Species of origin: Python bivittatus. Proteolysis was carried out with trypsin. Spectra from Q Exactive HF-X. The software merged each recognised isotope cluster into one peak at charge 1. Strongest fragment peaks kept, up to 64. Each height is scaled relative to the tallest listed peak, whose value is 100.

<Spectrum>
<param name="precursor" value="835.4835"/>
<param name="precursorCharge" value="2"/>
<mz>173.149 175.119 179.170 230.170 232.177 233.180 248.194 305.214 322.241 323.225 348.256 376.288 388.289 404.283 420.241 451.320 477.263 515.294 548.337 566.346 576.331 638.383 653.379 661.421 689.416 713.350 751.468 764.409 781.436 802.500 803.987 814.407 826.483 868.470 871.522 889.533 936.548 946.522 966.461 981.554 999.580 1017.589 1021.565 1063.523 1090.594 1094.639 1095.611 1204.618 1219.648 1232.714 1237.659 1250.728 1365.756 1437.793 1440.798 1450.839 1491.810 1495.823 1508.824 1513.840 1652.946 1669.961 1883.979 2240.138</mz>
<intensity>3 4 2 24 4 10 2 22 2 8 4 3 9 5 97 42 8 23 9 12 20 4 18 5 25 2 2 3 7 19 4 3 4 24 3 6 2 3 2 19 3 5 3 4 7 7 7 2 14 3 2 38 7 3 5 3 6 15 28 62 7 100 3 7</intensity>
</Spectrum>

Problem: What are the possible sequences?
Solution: (tmtpro)-N(deam)GVILSQSDK(tmtpro)
Estimated confidence: 99%

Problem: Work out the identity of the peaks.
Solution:
305.214	intact tag
420.241	b1
451.320	y1
477.263	b2
548.337	a3
566.346	y2
576.331	b3
653.379	y3
661.421	a4
689.416	b4
764.409	y4-17
781.436	y4
802.500	b5
826.483	parent-18^2
868.470	y5
871.522	b6-18
889.533	b6
981.554	y6
999.580	b7-18
1017.589	b7
1094.639	y7
1219.648	b9
1232.714	y9-18
1250.728	y9
1669.961	parent

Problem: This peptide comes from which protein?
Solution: Titin (TTN, A0A9F5I8Y1), residues 5573 to 5582.

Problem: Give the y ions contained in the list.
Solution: y1, y2, y3, y4, y5, y6, y7 and y9.

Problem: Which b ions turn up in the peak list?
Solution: b1, b2, b3, b4, b5, b6, b7 and b9.

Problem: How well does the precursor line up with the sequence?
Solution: The error is -1.1 ppm, given a calculated m/z of 835.4844.